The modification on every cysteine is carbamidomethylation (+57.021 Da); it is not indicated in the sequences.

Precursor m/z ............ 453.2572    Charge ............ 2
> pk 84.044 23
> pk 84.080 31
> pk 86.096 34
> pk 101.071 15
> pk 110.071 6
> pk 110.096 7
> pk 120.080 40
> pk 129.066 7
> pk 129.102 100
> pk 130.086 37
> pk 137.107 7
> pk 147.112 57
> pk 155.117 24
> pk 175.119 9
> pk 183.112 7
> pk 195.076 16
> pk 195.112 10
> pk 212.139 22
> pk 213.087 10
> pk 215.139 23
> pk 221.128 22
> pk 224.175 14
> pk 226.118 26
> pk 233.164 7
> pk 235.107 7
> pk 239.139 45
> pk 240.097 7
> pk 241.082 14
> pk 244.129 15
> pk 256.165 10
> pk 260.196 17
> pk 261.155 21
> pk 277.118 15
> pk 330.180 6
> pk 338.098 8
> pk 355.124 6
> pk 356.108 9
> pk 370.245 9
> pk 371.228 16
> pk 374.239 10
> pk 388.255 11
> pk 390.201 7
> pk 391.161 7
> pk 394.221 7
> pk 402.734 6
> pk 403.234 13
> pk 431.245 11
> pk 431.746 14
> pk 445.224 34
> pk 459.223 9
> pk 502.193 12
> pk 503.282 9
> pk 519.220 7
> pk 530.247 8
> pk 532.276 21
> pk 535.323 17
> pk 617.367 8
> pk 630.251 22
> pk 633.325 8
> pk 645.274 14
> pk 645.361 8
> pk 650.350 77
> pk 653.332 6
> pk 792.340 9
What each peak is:
129.102 y1-H2O
650.350 y5
147.112 y1
239.139 b2-NH3
120.080 imm F
130.086 y1-NH3
86.096 imm L/I
84.080 imm K-NH3
84.044 imm E-H2O
532.276 b4
261.155 y2
244.129 y2-NH3
403.234 b3
256.165 b2
374.239 y3
503.282 y4
633.325 y5-NH3
617.367 a5
645.361 b5
390.201 int(FEL)
Candidate: [Delta:H(2)C(2)]-TKFELNK
Estimated probability: 0.85
Next best: -
Calculated mass: 904.5018 Da
Error: -2.2 ppm
Explained intensity: 51%
Bonds covered: 5 of 6
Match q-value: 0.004
Measured neutral mass: 904.500 Da
Order not shown by the fragments: T1-K2

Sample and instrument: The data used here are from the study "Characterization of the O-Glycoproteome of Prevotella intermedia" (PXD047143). Organism of origin: Prevotella intermedia ATCC 25611 = DSM 20706. The sample: strain: ATCC 25611. The peptides result from digestion with trypsin. MS used: Orbitrap Fusion Lumos.